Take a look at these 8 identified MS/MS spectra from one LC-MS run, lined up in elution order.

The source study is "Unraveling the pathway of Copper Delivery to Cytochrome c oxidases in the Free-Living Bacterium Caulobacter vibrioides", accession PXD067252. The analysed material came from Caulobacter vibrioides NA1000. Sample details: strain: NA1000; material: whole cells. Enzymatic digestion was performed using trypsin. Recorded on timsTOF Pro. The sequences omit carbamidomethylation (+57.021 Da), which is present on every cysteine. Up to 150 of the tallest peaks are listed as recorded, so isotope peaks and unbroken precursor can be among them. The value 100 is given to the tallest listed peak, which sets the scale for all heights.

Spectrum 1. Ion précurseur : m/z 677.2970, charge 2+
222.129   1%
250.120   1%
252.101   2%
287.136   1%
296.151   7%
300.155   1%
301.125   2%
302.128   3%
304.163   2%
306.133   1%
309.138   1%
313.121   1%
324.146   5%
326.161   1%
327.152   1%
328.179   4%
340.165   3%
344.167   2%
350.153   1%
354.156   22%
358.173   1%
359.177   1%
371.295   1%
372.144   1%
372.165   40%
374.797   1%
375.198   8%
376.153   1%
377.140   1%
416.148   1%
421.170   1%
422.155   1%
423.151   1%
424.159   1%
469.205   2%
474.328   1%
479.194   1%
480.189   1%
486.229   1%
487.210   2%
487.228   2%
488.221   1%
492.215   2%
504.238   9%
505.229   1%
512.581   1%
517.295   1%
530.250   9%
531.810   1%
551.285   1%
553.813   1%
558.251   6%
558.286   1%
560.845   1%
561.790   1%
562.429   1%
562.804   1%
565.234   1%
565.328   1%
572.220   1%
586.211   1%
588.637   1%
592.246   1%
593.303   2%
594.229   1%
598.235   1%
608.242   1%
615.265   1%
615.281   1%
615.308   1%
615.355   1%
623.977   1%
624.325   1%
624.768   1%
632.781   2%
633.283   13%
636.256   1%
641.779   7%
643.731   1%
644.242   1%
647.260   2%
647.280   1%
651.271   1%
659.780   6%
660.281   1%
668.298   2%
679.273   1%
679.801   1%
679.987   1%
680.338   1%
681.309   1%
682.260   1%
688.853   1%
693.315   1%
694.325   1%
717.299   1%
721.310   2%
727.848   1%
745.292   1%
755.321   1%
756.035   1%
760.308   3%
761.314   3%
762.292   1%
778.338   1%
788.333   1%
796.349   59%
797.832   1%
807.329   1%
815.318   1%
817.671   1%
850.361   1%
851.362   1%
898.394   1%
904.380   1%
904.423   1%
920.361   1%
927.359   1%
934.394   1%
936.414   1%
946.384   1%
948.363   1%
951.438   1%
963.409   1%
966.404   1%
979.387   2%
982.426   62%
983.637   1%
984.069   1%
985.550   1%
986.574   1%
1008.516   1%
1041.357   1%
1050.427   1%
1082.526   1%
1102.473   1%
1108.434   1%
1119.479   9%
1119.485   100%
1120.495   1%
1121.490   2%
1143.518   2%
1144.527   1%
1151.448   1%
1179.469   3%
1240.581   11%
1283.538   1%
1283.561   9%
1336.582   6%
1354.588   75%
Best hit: AYHWYEEAER
ID confidence: near certain, 99%
Other candidates: n/a
Molecular formula: C62H80N16O19 | Precursor mass error: +0.7 ppm | Source protein: Stalk cross-band protein StpA (stpA, A0A0H3CCF8) | Residues the ladder does not order: none
Annotation:
  1119.485 y8
  982.426 y7
  796.349 y6
  372.165 b3
  354.156 b3-H2O
  633.283 y5
  504.238 y4
  530.250 a4
  375.198 y3
  641.779 y9++
  296.151 internal HW-CO
  558.251 b4
  324.146 internal HW
  1179.469 b9
  487.210 y4-NH3
  344.167 a3
  668.298 precursor-H2O++
  1121.490 y8 13C2
  304.163 y2
  979.387 b7
  632.781 y9-H2O++
  721.310 b5
  1120.495 y8 13C
  778.338 y6-H2O
  850.361 b6
  851.362 b6 13C
  693.315 a5
  615.265 y5-H2O
  479.194 internal WYE
  287.136 y2-NH3
  486.229 y4-H2O
  694.325 a5 13C
  1102.473 y8-NH3
  422.155 internal YEE
  358.173 y3-NH3
  1050.427 b8

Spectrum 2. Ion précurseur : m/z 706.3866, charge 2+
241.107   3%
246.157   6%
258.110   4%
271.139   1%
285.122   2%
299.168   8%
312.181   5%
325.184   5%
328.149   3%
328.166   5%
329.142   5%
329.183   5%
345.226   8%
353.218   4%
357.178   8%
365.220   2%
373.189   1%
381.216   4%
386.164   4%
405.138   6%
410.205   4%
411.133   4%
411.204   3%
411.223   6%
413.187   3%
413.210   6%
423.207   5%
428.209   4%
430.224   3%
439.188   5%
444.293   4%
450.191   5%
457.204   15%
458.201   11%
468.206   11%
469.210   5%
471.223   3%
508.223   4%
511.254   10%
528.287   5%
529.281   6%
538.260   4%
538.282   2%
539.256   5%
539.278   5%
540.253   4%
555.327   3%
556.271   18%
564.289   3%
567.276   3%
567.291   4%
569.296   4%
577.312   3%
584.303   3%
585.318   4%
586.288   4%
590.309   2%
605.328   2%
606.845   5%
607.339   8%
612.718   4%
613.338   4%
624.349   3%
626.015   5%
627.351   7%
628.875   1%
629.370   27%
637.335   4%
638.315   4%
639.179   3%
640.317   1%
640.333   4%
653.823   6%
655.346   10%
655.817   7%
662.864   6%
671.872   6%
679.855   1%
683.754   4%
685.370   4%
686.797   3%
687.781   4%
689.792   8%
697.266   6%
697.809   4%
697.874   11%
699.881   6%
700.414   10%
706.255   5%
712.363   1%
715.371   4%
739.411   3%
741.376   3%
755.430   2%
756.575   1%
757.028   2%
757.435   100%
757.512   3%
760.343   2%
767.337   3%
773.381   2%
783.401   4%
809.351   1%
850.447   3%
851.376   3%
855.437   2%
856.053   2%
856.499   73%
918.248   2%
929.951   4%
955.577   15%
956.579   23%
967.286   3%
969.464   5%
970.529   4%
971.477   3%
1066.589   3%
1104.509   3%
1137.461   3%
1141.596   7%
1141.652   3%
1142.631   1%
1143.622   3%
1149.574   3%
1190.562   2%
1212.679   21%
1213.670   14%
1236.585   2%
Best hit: AQAGEVVGAGQVVAR
ID confidence: near certain, 99%
Other candidates: n/a
Molecular formula: C59H102N20O20 | Precursor mass error: +0.5 ppm | Source protein: Periplasmic multidrug efflux lipoprotein (CCNA_03218, A0A0H3CCK1) | Residues the ladder does not order: A1-Q2, G10-Q11, A14-R15
Annotation:
  757.435 y8
  856.499 y9
  629.370 y6
  1212.679 y13
  556.271 b6
  457.204 b5
  955.577 y10
  697.874 precursor-NH3++
  700.414 y7
  655.346 b7
  345.226 y3
  357.178 internal AGEV
  627.351 a7
  246.157 y2
  606.845 y13++
  328.166 b4
  539.256 b6-NH3
  439.188 b5-H2O
  638.315 b7-NH3
  258.110 internal AGE
  783.401 b9
  637.335 b7-H2O
  538.260 b6-H2O
  444.293 y4
  1066.589 y11-H2O
  1141.652 y12
  555.327 y5-NH3
  1149.574 b13-NH3
  271.139 b3
  712.363 b8

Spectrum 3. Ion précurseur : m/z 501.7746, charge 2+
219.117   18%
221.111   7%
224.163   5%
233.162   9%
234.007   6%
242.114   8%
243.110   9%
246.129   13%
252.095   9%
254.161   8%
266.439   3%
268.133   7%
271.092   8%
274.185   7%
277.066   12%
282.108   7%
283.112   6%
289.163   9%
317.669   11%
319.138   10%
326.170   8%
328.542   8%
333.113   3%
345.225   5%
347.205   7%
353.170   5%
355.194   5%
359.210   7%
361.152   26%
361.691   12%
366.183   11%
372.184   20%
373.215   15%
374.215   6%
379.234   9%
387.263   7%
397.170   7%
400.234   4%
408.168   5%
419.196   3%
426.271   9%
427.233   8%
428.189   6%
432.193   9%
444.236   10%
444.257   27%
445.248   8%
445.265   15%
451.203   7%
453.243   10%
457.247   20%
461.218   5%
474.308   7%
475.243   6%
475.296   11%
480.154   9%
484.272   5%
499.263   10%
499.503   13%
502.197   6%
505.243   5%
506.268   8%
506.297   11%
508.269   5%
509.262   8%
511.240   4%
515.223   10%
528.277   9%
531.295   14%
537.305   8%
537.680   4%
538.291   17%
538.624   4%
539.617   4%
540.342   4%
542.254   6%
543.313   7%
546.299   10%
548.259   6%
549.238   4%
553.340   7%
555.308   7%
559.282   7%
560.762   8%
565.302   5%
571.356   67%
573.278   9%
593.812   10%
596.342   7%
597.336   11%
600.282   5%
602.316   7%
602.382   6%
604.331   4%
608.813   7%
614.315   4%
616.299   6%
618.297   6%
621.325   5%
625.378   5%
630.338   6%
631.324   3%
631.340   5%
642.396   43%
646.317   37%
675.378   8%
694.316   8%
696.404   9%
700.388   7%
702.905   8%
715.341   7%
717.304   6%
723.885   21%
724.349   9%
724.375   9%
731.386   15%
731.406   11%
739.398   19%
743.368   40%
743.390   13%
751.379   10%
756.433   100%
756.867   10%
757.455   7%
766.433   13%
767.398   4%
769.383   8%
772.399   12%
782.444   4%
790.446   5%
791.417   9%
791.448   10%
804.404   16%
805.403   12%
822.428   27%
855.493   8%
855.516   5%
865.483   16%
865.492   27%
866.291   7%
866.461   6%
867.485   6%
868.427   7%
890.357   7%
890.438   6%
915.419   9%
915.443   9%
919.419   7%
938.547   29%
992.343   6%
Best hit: M[+15.9949]VNAPSVLR
ID confidence: near certain, 99%
Other candidates: n/a
Molecular formula: C42H75N13O13S | Precursor mass error: +1.8 ppm | Source protein: ATP-grasp domain protein (CCNA_03848, A0A0H3CDC5) | Residues the ladder does not order: L8-R9
Annotation:
  756.433 y7
  571.356 y5
  642.396 y6
  361.152 b3
  739.398 y7-NH3
  219.117 a2
  432.193 b4
  855.493 y8
  474.308 y4
  715.341 b7
  387.263 y3
  553.340 y5-H2O
  355.194 internal APSV
  625.378 y6-NH3
  511.240 b5-H2O

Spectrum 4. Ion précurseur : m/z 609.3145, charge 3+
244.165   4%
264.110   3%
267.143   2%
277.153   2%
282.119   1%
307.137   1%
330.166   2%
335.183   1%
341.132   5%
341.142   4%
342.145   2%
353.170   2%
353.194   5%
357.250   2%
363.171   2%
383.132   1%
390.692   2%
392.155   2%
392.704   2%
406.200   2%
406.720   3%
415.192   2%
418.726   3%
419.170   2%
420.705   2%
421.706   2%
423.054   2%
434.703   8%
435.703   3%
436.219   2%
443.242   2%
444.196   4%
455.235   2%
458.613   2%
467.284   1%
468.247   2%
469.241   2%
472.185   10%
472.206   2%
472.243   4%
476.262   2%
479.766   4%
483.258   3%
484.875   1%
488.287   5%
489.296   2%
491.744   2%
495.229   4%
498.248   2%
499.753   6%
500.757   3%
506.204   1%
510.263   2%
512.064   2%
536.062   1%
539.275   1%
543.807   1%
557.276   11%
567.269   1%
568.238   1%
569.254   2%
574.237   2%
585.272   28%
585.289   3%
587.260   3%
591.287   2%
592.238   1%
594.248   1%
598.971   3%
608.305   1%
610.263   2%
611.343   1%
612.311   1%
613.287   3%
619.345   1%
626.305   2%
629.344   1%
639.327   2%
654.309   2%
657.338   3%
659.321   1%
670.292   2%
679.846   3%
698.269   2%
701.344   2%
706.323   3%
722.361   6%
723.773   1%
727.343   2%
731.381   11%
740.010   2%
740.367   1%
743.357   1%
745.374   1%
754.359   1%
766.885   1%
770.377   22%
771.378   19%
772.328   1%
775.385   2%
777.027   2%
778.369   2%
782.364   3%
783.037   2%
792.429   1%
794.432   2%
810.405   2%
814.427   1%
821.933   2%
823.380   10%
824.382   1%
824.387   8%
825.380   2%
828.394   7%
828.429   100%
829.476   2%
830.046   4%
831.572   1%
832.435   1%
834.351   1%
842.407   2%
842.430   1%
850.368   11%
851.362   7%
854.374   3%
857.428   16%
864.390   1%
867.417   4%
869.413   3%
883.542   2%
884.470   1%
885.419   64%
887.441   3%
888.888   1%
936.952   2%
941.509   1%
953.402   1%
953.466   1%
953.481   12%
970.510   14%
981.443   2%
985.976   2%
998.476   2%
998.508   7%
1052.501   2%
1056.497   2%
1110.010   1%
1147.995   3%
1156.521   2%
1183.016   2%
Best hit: YLGHSVNNIPQDMLPK
ID confidence: near certain, 99%
Other candidates: n/a
Molecular formula: C81H128N22O24S | Precursor mass error: +1.3 ppm | Source protein: Putrescine-binding periplasmic protein (CCNA_03239, A0A0H3CBV6) | Residues the ladder does not order: Y1-L2, G3-V6, P15-K16
Annotation:
  828.429 y7
  885.419 b8
  585.272 internal PQDML
  857.428 a8
  970.510 a9
  731.381 y6
  472.185 internal PQDM
  434.703 b8-NH3++
  998.508 b9
  499.753 b9++
  488.287 y4
  244.165 y2
  341.142 internal PQD
  867.417 b8-H2O
  585.289 y10++
  657.338 b6
  264.110 internal GHS-H2O
  775.385 y14++
  277.153 b2
  357.250 y3
  406.200 y7-NH3++
  639.327 b6-H2O
  342.145 internal PQD 13C
  415.192 internal SVNN
  810.405 y7-H2O
  282.119 internal GHS
  612.311 b11++
  539.275 b10-H2O++
  754.359 b7-NH3
  941.509 y8
  766.885 y14-NH3++

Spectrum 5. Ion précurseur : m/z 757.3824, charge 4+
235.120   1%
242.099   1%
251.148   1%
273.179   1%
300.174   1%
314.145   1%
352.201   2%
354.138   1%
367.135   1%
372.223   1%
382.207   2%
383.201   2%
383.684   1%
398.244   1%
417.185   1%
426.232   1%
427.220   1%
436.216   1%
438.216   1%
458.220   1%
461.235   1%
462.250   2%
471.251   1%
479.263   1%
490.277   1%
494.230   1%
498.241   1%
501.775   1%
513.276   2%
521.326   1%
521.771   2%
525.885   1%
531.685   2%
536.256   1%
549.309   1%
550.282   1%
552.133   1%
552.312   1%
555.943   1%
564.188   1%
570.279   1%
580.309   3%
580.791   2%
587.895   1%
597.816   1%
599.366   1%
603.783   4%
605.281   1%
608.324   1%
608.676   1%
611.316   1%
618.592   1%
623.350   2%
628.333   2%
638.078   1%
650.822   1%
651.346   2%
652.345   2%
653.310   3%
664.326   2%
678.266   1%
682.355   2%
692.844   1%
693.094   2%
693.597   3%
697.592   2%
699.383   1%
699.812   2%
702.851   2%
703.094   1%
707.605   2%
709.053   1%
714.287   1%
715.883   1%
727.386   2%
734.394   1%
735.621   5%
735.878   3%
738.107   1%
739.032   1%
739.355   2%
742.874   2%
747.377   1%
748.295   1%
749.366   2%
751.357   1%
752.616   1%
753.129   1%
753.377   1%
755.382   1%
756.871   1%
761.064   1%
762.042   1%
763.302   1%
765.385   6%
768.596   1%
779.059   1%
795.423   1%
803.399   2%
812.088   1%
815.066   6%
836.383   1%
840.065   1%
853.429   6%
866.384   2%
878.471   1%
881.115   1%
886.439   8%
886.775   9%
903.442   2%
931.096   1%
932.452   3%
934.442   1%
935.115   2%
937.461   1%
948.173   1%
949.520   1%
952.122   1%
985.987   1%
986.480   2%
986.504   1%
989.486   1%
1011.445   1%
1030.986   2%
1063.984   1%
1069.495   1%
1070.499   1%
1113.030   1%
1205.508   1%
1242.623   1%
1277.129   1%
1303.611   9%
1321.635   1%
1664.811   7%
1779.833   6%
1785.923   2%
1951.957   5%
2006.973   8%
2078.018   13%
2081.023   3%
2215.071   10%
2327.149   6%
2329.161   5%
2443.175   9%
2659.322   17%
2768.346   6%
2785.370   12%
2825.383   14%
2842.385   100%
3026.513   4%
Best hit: ALGQTIDIHAGGIDLTFPHHENEVAQSR
ID confidence: near certain, 99%
Other candidates: n/a
Molecular formula: C131H204N40O43 | Precursor mass error: -0.0 ppm | Source protein: Cysteine--tRNA ligase (cysS, B8GZS3) | Residues the ladder does not order: A1-L2, D7-I8, G11-I13, L15-F17, N22-R28
Annotation:
  2842.385 y26
  2825.383 y26-NH3
  2078.018 y19
  2785.370 y25
  2215.071 y20
  2443.175 y22
  1303.611 y11
  886.775 y24+++ 13C
  2006.973 y18
  886.439 y24+++
  1664.811 y14
  1779.833 y15
  815.066 y22+++
  2768.346 y25-NH3
  3026.513 precursor
  603.783 y10++
  932.452 y8
  352.201 b4-H2O
  803.399 y7
  1030.986 y19-NH3++
  753.377 precursor-NH3++++ 13C
  795.423 b8-NH3
  1069.495 y9
  753.129 precursor-NH3++++
  739.032 y20+++
  501.775 b10-H2O++
  471.251 b5
  479.263 internal IDIH
  1070.499 y9 13C
  235.120 internal PH
  458.220 y8-NH3++
  251.148 internal IH
  949.520 b9

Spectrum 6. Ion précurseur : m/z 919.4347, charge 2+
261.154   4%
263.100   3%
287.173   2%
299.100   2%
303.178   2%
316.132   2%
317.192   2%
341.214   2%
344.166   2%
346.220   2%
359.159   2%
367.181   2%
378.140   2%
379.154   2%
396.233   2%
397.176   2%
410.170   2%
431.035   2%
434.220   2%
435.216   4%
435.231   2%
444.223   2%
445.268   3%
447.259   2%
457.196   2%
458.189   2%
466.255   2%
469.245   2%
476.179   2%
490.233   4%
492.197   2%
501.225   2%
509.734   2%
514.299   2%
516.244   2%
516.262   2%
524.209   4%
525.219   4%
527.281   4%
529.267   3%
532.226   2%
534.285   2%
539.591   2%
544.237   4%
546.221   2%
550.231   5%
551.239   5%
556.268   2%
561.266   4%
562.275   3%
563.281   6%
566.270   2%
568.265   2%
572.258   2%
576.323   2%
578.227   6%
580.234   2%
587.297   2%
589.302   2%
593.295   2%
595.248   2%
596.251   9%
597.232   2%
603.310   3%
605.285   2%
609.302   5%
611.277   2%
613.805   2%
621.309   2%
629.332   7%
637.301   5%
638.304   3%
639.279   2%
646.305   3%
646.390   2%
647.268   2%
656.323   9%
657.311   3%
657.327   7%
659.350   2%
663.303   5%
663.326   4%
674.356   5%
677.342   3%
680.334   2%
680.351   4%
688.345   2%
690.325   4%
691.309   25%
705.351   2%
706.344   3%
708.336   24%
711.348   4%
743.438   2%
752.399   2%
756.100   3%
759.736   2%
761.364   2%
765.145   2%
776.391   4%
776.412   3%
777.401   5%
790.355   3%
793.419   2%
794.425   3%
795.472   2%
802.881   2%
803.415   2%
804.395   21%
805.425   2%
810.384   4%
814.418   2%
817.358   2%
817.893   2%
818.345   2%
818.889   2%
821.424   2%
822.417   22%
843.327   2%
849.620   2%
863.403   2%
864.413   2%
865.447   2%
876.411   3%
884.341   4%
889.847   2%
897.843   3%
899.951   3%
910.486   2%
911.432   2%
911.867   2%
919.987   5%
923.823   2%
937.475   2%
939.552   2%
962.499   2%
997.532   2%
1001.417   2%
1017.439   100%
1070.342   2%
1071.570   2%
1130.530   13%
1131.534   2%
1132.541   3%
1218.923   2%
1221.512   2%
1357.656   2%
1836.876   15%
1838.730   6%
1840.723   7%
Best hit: AFFDNLLPENDQMQR
ID confidence: very likely, 90%
Other candidates: n/a
Molecular formula: C80H120N22O26S | Precursor mass error: +4.5 ppm | Source protein: HipA-related phosphatidylinositol 3/4-kinase (CCNA_02821, A0A0H3CA27) | Residues the ladder does not order: A1-F2, F3-D4, P8-Q12, Q14-R15
Annotation:
  1017.439 y8
  691.309 b6-NH3
  708.336 b6
  804.395 b7-NH3
  1130.530 y9
  578.227 b5-NH3
  490.233 internal FDNL
  810.384 y13++
  690.325 b6-H2O
  803.415 b7-H2O
  434.220 y3
  1357.656 y11
  613.805 y10-NH3++
  595.248 b5
  821.424 b7
  1131.534 y9 13C
  303.178 y2
  410.170 internal FFD

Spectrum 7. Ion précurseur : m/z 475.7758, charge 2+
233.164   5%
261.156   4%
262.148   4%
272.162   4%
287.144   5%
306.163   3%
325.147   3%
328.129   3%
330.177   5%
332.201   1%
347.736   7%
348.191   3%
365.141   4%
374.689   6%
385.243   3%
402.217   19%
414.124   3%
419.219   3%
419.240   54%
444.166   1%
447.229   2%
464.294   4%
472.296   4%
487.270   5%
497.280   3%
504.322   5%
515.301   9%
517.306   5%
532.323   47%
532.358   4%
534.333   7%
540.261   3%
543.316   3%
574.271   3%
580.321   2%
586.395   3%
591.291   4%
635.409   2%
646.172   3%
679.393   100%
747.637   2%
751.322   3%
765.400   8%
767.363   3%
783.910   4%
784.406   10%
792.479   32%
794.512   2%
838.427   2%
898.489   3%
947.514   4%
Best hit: SALFLPFR
ID confidence: very likely, 90%
Other candidates: n/a
Molecular formula: C47H71N11O10 | Precursor mass error: -1.6 ppm | Source protein: Replication restart protein PriA (priA, A0A0H3C3D4) | Residues the ladder does not order: S1-A2, F4-L5, P6-R8
Annotation:
  679.393 y5
  419.240 y3
  792.479 y6
  402.217 y3-NH3
  515.301 y4-NH3
  272.162 b3
  332.201 internal ALF

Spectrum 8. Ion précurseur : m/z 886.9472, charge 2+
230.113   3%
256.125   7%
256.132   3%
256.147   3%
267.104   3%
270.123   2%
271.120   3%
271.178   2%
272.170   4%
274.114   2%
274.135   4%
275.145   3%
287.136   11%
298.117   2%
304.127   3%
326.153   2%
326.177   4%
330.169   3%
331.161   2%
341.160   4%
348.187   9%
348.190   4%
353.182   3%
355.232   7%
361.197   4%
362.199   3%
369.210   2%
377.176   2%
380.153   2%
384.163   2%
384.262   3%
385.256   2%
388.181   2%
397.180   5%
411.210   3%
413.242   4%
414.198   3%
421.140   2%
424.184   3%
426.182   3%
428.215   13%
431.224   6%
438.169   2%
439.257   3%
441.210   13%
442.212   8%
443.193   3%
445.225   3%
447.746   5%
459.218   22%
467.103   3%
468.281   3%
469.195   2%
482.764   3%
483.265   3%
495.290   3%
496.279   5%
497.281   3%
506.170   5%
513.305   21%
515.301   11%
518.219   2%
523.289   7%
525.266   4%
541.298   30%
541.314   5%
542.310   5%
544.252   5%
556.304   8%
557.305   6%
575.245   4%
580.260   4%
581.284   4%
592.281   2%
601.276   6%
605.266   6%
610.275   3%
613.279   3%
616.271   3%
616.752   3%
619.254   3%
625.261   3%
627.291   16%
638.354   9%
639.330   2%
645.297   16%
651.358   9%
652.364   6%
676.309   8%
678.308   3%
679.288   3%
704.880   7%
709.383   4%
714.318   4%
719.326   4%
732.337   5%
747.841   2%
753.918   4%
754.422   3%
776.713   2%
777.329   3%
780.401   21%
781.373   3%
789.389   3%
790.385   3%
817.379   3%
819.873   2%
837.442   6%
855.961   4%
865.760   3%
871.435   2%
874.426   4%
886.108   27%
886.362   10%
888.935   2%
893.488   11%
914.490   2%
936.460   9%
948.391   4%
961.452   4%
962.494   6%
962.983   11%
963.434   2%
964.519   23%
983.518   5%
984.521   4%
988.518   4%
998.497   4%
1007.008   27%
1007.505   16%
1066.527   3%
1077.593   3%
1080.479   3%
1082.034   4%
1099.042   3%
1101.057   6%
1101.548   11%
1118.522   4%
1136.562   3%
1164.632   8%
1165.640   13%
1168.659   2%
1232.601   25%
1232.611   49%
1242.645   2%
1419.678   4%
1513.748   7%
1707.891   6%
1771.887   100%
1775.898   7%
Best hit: LGALGEPAGAFIAEDWR
ID confidence: near certain, 99%
Other candidates: n/a
Molecular formula: C81H121N21O24 | Precursor mass error: -5.3 ppm | Source protein: DadA-related amino acid oxidase (CCNA_02414, A0A0H3C908) | Residues the ladder does not order: L1-L4, G5-E6, G9-A10, E14-D15, W16-R17
Annotation:
  541.298 b6
  1232.601 y11
  513.305 a6
  638.354 b7
  936.460 y7
  676.309 y5
  1513.748 y14-H2O
  523.289 b6-H2O
  355.232 b4
  605.266 y4
  837.442 b10
  709.383 b8
  361.197 y2
  1118.522 y10-NH3
  789.389 y6
  790.385 y6 13C
Another precursor seems to contribute: TATGQWSTDSDVLESLALEHELPR (3+), giving y2 272.170, b4 331.161, y3 385.256, b5 459.218, b6 645.297, y5 651.358, y6 780.401, y7 893.488, y8 964.519, y10 1164.632, y15 1707.891